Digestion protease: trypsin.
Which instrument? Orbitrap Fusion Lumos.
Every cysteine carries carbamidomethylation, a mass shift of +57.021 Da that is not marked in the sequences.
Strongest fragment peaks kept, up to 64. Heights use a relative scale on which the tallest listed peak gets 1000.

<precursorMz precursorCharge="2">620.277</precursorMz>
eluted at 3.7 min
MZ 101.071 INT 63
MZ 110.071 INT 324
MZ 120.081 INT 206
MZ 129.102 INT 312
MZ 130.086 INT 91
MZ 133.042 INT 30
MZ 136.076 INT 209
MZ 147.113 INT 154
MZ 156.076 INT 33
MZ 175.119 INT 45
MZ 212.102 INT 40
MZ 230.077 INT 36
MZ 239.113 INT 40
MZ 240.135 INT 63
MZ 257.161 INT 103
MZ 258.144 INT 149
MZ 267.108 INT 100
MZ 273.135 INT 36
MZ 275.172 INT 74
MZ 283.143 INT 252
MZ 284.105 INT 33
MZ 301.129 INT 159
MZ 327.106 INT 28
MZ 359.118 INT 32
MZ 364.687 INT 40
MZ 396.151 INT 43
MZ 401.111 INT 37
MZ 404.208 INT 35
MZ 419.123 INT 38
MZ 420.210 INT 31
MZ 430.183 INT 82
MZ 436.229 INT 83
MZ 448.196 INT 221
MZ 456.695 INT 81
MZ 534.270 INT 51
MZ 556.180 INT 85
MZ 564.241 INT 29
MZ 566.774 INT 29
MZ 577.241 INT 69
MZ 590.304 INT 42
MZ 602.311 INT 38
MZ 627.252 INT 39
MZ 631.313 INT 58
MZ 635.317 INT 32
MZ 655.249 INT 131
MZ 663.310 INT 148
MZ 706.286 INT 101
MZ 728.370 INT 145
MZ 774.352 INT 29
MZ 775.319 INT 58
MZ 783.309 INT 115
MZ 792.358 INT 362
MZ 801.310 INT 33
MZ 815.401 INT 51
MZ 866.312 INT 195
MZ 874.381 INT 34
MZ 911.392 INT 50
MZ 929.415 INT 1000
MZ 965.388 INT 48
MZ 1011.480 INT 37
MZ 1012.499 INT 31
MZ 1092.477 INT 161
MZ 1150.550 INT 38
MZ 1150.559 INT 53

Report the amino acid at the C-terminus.
It is lysine (K).

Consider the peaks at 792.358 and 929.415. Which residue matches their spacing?
Here the gap is 137.057, a match for histidine (H) with its residue mass of 137.059.

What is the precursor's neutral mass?
1238.539 Da, where the mass equals 2 times (m/z − 1.00728).

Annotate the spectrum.
101.071	immonium Q
110.071	immonium H
120.081	immonium F
129.102	y1-18
130.086	y1-17
133.042	immonium C(cam)
136.076	immonium Y
147.113	y1
239.113	internal HE-28
257.161	y2-18
258.144	y2-17
267.108	internal HE
273.135	internal YH-28
275.172	y2
283.143	a2
301.129	internal YH
396.151	internal HEE
401.111	internal EEC-18
419.123	internal EEC
420.210	a3
430.183	b3-18
448.196	b3
456.695	y7-17^2+
534.270	y4
556.180	internal HEEC
577.241	b4
663.310	y5
706.286	b5
774.352	y6-18
775.319	y6-17
792.358	y6
866.312	b6
911.392	y7-18
929.415	y7
965.388	b7
1092.477	y8

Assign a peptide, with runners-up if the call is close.
FYHEECVQK (0.99)

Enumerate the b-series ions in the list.
b3, b4, b5, b6 and b7.

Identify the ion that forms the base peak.
mz=929.415; ion=y7; description=the last 7 residues (HEECVQK), charge 1+

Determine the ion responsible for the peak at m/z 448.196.
The peak at m/z 448.196 is assigned to b3, which represents the first 3 residues (FYH), charge 1+.